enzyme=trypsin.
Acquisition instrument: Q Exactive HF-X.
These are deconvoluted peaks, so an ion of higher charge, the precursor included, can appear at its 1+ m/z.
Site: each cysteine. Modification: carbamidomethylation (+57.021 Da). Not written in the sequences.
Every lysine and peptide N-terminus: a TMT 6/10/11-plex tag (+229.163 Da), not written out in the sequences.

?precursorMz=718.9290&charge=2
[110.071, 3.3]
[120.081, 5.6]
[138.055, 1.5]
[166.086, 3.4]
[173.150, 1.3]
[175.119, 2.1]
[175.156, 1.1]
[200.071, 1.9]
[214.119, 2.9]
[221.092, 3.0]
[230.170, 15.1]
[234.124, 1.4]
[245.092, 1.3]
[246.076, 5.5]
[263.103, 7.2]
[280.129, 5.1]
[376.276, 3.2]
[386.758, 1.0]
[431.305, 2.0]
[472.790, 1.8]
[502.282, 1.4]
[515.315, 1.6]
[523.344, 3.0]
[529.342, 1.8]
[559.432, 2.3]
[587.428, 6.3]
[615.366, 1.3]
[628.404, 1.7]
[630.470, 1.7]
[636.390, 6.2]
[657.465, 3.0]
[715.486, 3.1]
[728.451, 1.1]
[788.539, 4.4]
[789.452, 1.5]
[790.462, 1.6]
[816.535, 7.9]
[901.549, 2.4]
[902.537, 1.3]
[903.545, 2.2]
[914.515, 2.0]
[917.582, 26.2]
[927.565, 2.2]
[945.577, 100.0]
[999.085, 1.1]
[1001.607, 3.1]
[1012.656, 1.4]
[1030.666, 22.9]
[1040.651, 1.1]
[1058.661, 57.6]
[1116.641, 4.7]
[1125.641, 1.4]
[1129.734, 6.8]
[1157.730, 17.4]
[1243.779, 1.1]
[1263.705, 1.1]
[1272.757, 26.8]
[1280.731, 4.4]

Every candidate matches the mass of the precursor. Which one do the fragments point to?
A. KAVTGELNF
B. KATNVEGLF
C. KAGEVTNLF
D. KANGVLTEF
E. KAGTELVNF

Answer: E

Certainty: firm, 99%
Peak assignments: imm F (120.081); y1 (166.086); internal-VN (214.119); tag ion (230.170); y2-NH3 (263.103); y2 (280.129); a1 (559.432); b1 (587.428); a2 (630.470); b8^2 (636.390); b3 (715.486); a4 (788.539); b4 (816.535); a5 (917.582); b5-H2O (927.565); b5 (945.577); a6 (1030.666); b6-H2O (1040.651); b6 (1058.661); a7 (1129.734); b7 (1157.730)